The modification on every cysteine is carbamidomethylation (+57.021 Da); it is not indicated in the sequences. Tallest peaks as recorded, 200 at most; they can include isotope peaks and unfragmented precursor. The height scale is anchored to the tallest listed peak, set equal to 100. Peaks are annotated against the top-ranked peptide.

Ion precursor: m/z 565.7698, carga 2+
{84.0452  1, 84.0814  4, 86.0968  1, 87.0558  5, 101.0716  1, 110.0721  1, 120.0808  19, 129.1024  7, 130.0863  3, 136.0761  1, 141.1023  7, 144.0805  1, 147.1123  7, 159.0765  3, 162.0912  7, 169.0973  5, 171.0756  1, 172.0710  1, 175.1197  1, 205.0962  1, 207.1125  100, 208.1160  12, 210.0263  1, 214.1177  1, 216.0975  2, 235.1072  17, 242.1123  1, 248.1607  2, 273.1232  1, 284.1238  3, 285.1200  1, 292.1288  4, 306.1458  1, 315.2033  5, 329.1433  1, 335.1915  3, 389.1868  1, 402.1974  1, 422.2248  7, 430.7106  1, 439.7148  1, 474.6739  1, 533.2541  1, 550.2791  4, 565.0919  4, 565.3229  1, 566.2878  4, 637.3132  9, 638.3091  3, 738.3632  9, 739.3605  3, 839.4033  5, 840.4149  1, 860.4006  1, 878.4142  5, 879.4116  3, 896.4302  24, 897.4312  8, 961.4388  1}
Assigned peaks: 147.1123 [y1 +K] | 248.1607 [y2 +T] | 335.1915 [y3 +S] | 422.2248 [y4 +S] | 550.2791 [y5 +Q] | 637.3132 [y6 +S] | 738.3632 [y7 +T] | 839.4033 [y8 +T] | 896.4302 [y9 +G] | 235.1072 [b2 +SF] | 292.1288 [b3 +G] | 129.1024 [y1-H2O] | 130.0863 [y1-NH3] | 533.2541 [y5-NH3] | 878.4142 [y9-H2O] | 439.7148 [y9-H2O²⁺] | 207.1125 [a2] | 159.0765 [internal GT] | 205.0962 [internal FG] | 216.0975 [internal SQ] | 306.1458 [internal FGT] | 84.0452 [imm(Q-NH3)] | 84.0814 [imm(K-NH3)] | 101.0716 [imm(Q)] | 120.0808 [imm(F)] | 208.1160 [a2 iso1] | 739.3605 [y7 iso1] | 879.4116 [y9-H2O iso1] | 897.4312 [y9 iso1]
Sequence: SFGTTSQSSTK
Estimated probability: 0.99
Next best: n/a
Mods: none; Cleavages seen: 9 of 10; Order not shown by the fragments: S1-F2

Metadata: Sampled organism(s): Glycine max. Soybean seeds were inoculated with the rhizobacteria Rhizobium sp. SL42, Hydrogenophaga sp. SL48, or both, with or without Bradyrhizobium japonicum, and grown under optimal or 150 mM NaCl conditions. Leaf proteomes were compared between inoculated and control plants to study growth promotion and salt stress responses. Conditions of this sample: material: leaf; setting: growth chamber, vermiculite; time: 28 days after planting. Protease for the digest: trypsin. The peptides were measured on Q Exactive HF.